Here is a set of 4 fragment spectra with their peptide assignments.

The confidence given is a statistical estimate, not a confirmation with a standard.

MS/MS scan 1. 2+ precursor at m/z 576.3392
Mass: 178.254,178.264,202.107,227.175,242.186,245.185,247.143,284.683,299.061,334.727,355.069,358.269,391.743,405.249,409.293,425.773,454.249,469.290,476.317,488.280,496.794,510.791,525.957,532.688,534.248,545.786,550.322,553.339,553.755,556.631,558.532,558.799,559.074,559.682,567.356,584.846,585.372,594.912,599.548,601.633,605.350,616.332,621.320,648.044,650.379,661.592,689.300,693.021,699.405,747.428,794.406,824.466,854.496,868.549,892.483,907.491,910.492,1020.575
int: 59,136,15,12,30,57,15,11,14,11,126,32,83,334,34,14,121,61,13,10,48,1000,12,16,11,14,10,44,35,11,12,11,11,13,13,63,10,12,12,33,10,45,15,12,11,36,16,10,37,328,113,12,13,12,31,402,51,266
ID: KIYPYELLL
Confidence: 0.99
Precursor mass error: +0.0 ppm
Bond coverage: 6 of 8
Residues the ladder does not order: K1-I2, Y5-E6
Ions assigned: 227.175 -> y(2)-H2O | 242.186 -> b(2) | 245.185 -> y(2) | 358.269 -> y(3) | 405.249 -> b(3) | 454.249 -> b(7) 2+ | 510.791 -> b(8) 2+ | 616.332 -> int PYELL | 650.379 -> y(5) | 747.428 -> y(6) | 794.406 -> b(6) | 892.483 -> y(7)-H2O | 907.491 -> b(7) | 910.492 -> y(7) | 1020.575 -> b(8)

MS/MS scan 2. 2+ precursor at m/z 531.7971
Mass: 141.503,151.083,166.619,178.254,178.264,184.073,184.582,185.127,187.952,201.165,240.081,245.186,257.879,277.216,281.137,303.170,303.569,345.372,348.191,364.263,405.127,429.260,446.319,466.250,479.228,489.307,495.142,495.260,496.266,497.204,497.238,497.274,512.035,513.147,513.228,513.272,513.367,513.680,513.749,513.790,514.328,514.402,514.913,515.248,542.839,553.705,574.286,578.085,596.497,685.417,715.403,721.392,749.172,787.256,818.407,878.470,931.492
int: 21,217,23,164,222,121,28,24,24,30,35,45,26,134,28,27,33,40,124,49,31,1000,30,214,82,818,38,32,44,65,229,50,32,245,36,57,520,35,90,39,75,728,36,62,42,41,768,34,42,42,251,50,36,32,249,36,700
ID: AIYPEPFLI
Confidence: 0.99
Precursor mass error: -0.1 ppm
Bond coverage: 5 of 8
Residues the ladder does not order: A1-I2, P4-E5, P6-F7
Ions assigned: 185.127 -> b(2) | 245.186 -> y(2) | 348.191 -> b(3) | 489.307 -> y(4) | 574.286 -> b(5) | 715.403 -> y(6) | 818.407 -> b(7) | 878.470 -> y(7) | 931.492 -> b(8)

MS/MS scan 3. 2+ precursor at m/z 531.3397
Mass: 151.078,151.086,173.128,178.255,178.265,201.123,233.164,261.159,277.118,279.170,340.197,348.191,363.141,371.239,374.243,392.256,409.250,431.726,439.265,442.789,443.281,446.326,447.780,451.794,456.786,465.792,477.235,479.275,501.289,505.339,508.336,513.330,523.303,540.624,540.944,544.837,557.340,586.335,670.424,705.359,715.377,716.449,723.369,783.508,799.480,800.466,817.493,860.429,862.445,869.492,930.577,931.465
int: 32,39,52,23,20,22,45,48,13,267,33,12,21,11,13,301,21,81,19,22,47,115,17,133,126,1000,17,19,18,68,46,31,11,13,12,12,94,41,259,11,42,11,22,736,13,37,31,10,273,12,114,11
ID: RTISVILFL
Confidence: 0.98
Precursor mass error: +0.4 ppm
Bond coverage: 5 of 8
Residues the ladder does not order: R1-I3, S4-V5
Ions assigned: 173.128 -> int IS-CO | 201.123 -> int IS | 261.159 -> y(2)-H2O | 279.170 -> y(2) | 371.239 -> b(3) | 374.243 -> y(3)-H2O | 392.256 -> y(3) | 456.786 -> b(8)-H2O 2+ | 465.792 -> b(8) 2+ | 505.339 -> y(4) | 557.340 -> b(5) | 670.424 -> b(6) | 783.508 -> b(7) | 930.577 -> b(8)

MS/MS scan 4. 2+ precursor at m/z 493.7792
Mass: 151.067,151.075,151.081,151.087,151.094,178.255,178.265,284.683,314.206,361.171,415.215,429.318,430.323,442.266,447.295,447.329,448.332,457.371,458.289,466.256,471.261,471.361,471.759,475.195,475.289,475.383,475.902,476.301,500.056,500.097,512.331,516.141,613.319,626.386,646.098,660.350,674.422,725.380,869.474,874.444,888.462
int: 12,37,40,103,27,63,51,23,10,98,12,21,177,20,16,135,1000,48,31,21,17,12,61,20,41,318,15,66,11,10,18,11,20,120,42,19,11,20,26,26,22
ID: SLLQALNEV
Confidence: 0.90
Precursor mass error: -0.6 ppm
Bond coverage: 4 of 8
Residues the ladder does not order: S1-L3, A5-L6, N7-E8
Ions assigned: 314.206 -> b(3) | 361.171 -> y(3) | 442.266 -> b(4) | 626.386 -> b(6) | 869.474 -> b(8)

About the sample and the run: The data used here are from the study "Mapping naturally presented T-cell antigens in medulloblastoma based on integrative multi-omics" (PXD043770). Material from Homo sapiens was analysed. Immunopeptidomics atlas of medulloblastoma: HLA class I and class II peptides were immunoprecipitated from tumors of patients and sequenced by LC-MS/MS to find tumor-associated antigens, compared against a benign immunopeptidome database and integrated with transcriptomic and epigenetic data. Each tumor gives HLA class I and, for some, class II eluates, often with repeated injections. No protease was used to prepare these peptides. The fragmentation method was CID, and the measurements were made on Orbitrap Fusion Lumos.